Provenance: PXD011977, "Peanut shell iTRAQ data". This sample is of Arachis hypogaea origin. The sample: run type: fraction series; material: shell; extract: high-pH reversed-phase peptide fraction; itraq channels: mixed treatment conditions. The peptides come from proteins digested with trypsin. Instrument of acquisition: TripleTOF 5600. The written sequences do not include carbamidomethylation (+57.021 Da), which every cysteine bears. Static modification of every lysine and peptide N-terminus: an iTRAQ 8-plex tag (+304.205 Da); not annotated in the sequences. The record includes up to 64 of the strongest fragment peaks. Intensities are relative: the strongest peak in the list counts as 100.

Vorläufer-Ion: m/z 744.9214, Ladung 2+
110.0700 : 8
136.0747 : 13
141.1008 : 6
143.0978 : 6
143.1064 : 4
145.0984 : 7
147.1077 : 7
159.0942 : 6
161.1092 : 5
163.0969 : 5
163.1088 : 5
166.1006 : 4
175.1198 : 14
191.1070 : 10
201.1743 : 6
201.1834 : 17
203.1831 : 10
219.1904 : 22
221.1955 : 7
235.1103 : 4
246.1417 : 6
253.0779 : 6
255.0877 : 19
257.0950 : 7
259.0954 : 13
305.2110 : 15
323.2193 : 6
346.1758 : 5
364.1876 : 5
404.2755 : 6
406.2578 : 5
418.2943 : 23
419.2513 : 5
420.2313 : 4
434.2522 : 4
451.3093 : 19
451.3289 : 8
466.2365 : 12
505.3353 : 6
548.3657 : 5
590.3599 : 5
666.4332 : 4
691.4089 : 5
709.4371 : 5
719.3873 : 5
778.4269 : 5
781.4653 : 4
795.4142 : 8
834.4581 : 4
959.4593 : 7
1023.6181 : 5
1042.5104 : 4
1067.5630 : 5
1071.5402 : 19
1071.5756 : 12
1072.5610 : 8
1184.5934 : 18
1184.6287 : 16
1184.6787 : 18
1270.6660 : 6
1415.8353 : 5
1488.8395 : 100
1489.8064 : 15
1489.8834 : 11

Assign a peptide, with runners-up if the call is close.
LLYSLEYAGR
How sure: firm

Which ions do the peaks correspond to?
- 175.1198: y1
- 466.2365: y4
- 795.4142: y7
- 1071.5402: y9
- 418.2943: b1
- 781.4653: b4
- 1023.6181: b6
- 346.1758: y6-NH3++
- 666.4332: a3
- 136.0747: imm(Y)
- 305.2110: tag ion

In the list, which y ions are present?
y1, y4, y7 and y9.